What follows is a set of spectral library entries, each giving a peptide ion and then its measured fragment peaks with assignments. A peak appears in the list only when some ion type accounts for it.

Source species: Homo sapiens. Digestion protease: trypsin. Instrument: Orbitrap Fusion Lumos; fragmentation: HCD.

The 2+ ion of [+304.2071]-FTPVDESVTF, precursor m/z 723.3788
553.331	10000 = b2
749.452	6992 = b4
1062.542	5996 = b7-H2O
864.478	5356 = b5
267.134	4265 = y2
314.098	2910 = DES-H2O internal
1080.552	2859 = b7
312.155	2781 = PVD internal
452.283	2441 = b1
993.520	1902 = b6
535.320	1649 = b2-H2O
166.086	1562 = y1
721.457	1360 = a4
245.077	1188 = DE internal
120.081	868 = imm(F)
249.123	839 = y2-H2O
201.123	784 = VT internal
217.082	508 = ES internal
441.198	491 = PVDE internal
1052.558	490 = a7
525.336	472 = a2
1161.610	469 = b8-H2O
288.155	466 = SVT internal
169.133	449 = PV-CO internal
1179.619	405 = b8
1151.626	388 = a8
332.109	358 = DES internal
424.288	316 = a1
305.214	314 = cleaved tag
270.145	297 = SVT-H2O internal
199.071	282 = ES-H2O internal
173.128	275 = VT-CO internal
413.202	275 = TPVD internal
965.524	251 = a6
227.066	249 = DE-H2O internal
435.223	232 = y4-H2O
528.230	199 = PVDES internal
197.128	178 = PV internal
348.191	176 = y3-H2O
Assignment confidence: 99%

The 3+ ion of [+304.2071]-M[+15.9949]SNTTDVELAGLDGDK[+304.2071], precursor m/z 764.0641
970.447	10000 = b6
738.396	7529 = y4
623.369	6714 = y3
908.501	5962 = y6
1198.558	5581 = b8
451.320	4871 = y1
1069.516	2161 = b7
979.539	1990 = y7
653.325	1935 = b3
754.373	1815 = b4
855.420	1797 = b5
851.480	1694 = y5
566.347	1677 = y2
1134.560	1666 = b8-CH4SO
452.250	1428 = b1
906.450	1256 = b6-CH4SO
229.118	1164 = VE internal
305.215	925 = cleaved tag
344.145	778 = DVE internal
890.491	710 = y6-H2O
1005.517	600 = b7-CH4SO
1311.643	572 = b9
1092.623	482 = y8
837.410	474 = b5-H2O
720.386	464 = y4-H2O
242.150	446 = LAG internal
539.282	439 = b2
952.437	368 = b6-H2O
445.193	363 = TDVE internal
286.139	355 = GLD internal
201.123	340 = VE-CO internal
357.177	339 = AGLD internal
1180.549	334 = b8-H2O
1439.703	329 = b11
318.130	326 = TTD internal
961.526	321 = y7-H2O
Assignment confidence: 99%